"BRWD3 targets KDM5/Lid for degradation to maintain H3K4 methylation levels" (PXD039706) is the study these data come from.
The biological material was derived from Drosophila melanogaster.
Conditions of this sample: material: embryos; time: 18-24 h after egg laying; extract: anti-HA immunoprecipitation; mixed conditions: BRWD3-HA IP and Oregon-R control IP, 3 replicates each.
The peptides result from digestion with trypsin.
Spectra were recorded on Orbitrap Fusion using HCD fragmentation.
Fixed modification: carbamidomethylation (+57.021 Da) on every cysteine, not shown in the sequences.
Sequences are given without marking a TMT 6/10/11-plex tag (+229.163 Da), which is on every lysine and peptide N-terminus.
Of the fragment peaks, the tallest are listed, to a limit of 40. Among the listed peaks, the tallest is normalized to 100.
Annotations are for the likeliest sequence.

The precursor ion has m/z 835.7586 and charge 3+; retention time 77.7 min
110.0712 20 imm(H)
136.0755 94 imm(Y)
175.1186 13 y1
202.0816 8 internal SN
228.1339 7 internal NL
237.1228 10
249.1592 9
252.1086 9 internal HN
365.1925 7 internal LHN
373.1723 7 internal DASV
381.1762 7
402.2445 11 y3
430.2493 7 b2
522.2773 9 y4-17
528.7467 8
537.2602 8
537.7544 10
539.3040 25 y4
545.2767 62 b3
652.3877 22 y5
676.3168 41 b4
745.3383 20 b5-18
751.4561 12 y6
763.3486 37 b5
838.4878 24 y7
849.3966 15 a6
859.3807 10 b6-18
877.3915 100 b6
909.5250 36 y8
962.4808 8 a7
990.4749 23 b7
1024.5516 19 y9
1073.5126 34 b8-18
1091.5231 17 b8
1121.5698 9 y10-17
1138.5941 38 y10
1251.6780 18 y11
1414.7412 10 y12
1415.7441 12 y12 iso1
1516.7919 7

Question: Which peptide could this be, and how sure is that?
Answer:
1) AEDMSNLTYLNDASVLHNLR (confident)

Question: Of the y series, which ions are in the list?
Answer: y1, y3, y4, y5, y6, y7, y8, y9, y10, y11 and y12.

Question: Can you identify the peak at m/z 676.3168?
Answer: mz=676.3168; ion=b4; description=the first 4 residues (AEDM), charge 1+

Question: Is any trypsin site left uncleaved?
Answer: Zero missed sites.

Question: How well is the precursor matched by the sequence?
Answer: The calculated value is m/z 835.7584, and the resulting error is +0.3 ppm.